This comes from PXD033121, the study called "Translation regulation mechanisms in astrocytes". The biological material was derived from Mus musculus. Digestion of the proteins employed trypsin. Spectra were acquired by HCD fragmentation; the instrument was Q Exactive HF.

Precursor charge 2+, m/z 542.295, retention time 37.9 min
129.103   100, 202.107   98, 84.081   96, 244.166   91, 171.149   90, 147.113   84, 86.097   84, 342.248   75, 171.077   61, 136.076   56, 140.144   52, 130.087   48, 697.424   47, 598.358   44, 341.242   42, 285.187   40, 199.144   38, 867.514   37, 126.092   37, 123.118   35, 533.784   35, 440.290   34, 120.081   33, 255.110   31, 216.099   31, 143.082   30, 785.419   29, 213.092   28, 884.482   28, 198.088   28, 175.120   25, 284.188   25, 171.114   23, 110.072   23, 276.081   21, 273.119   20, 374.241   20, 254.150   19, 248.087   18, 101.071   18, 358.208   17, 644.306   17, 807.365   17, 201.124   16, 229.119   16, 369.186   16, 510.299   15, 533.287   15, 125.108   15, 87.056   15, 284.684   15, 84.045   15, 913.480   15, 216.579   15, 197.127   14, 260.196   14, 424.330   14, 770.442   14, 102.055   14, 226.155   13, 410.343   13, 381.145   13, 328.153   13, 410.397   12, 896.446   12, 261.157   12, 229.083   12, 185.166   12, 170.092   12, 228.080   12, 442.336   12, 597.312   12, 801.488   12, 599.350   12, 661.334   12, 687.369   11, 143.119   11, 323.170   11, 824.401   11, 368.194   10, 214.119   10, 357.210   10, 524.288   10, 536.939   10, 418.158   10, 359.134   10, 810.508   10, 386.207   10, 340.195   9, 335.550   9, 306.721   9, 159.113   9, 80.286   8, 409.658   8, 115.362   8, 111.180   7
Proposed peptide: (ac)-KQFSQYIK (confidence 45%); K(ac)QFSQYIK (confidence 5%)
Ion assignments under the best match:
* 147.11 = y1
* 260.20 = y2
* 785.42 = y6
* 913.48 = y7
* 171.11 = b1
* 661.33 = b5
* 824.40 = b6
* 129.10 = y1-H2O
* 130.09 = y1-NH3
* 896.45 = y7-NH3
* 644.31 = b5-NH3
* 807.37 = b6-NH3
* 143.12 = a1
* 533.29 = p-H2O^2
* 533.78 = p-NH3^2
* 84.05 = imm Q-NH3
* 84.08 = imm K-NH3
* 86.10 = imm L/I
* 101.07 = imm Q
* 120.08 = imm F
* 136.08 = imm Y